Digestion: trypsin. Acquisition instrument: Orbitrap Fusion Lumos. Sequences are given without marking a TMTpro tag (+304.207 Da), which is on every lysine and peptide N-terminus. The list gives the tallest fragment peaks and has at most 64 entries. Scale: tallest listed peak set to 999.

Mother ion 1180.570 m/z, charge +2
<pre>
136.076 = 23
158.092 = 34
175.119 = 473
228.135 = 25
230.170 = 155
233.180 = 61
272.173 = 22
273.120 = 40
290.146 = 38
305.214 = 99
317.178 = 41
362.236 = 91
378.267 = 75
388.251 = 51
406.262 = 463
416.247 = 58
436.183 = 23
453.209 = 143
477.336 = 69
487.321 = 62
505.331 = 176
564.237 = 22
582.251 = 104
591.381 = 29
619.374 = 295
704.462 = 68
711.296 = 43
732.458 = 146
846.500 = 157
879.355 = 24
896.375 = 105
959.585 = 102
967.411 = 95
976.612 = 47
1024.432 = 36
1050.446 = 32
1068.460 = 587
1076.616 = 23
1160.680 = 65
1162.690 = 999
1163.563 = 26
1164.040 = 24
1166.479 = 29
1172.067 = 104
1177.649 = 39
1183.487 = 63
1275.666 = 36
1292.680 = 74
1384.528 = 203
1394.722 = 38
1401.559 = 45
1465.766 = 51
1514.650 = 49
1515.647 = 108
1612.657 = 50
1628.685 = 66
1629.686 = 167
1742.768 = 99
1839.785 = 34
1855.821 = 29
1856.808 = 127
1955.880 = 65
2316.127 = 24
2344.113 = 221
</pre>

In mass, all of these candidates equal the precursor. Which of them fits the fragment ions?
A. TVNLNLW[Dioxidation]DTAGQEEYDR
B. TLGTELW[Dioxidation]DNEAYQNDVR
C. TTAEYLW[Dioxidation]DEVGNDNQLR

Answer: A
b and y ions matched to peaks: 21 for A, 2 for B and 2 for C.

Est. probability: 90%
What each peak is: immonium Y at 136.076, y1-NH3 at 158.092, y1 at 175.119, internal NL at 228.135, y2-NH3 at 273.120, y2 at 290.146, intact tag at 305.214, a1 at 378.267, b1 at 406.262, y3-NH3 at 436.183, y3 at 453.209, a2 at 477.336, b2-H2O at 487.321, b2 at 505.331, y4-H2O at 564.237, y4 at 582.251, a3 at 591.381, b3 at 619.374, a4 at 704.462, y5 at 711.296, b4 at 732.458, b5 at 846.500, y7-NH3 at 879.355, y7 at 896.375, b6 at 959.585, y8 at 967.411, y9-H2O at 1050.446, y9 at 1068.460, prec-NH3^2 at 1172.067, b7 at 1177.649, y10 at 1183.487, b8-NH3 at 1275.666, b8 at 1292.680, y11-NH3 at 1384.528, y11 at 1401.559, y12 at 1514.650, y13 at 1628.685, y15 at 1855.821